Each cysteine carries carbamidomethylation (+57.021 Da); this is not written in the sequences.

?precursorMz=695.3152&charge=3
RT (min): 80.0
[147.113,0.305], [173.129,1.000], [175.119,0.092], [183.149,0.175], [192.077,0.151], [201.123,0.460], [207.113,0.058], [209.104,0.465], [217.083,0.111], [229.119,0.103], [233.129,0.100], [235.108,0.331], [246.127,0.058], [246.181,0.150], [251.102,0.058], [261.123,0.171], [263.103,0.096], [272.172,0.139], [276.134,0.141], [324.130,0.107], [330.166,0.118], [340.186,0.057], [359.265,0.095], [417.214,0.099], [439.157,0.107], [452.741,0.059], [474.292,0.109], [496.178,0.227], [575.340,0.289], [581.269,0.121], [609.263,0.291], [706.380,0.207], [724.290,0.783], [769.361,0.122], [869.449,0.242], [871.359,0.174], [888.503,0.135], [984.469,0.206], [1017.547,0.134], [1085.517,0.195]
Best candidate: AHDDGIDFQTDYMTDLVK (almost certain, 99%)
Chemical formula: C90H134N22O33S
Monoisotopic mass: 2082.9204 Da
Precursor error: +1.6 ppm
Explained intensity: 68%
Bond coverage: 16 of 17
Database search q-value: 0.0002
Order taken from the database: A1-H2
Matched peaks: 724.290 b7, 209.104 b2, 201.123 int. ID-CO, 235.108 int. DF-CO, 147.113 y1, 609.263 b6, 575.340 y5, 869.449 y7, 496.178 b5, 706.380 y6, 984.469 y8, 1085.517 y9, 871.359 b8, 246.181 y2, 276.134 int. FQ, 581.269 a6, 330.166 int. TDL, 217.083 int. TD, 474.292 y4, 439.157 b4, 324.130 b3, 229.119 int. ID, 263.103 int. DF, 359.265 y3

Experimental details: The enzyme used for digestion was trypsin. The instrument was Q Exactive.